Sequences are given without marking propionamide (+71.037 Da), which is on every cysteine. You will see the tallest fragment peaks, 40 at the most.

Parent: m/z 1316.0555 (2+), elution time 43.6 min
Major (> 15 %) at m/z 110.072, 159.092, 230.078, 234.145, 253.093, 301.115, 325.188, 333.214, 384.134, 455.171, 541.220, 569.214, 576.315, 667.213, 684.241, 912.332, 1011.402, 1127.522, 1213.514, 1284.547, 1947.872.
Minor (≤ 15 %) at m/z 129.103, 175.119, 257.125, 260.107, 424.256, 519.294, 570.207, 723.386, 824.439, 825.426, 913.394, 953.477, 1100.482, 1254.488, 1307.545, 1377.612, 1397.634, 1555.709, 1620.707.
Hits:
1) NDAMHDPMVNESYCETFGWVSK (prob. 99%)
Modified residues: only the fixed ones
Bonds covered: 16 of 21
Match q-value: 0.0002
Measured neutral mass: 2630.096 Da
Stretches of unproven order: N1-D2, P7-M8, N10-E11, S12-Y13, S21-K22
Peak identities:
* 110.072 = immonium H
* 129.103 = y1-H2O
* 159.092 = immonium W
* 230.078 = b2
* 234.145 = y2
* 253.093 = int HD
* 301.115 = b3
* 333.214 = y3
* 384.134 = int MHD
* 455.171 = int DAMH
* 519.294 = y4
* 541.220 = a5
* 569.214 = b5
* 576.315 = y5
* 667.213 = b6-NH3
* 684.241 = b6
* 723.386 = y6
* 824.439 = y7
* 912.332 = b8
* 953.477 = y8
* 1011.402 = b9
* 1100.482 = y18 2+
* 1127.522 = y9
* 1254.488 = b11
* 1307.545 = precursor-NH3 2+
* 1377.612 = y11
* 1620.707 = y13
* 1947.872 = y16

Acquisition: Proteolysis: trypsin. Analysis was carried out on Q Exactive.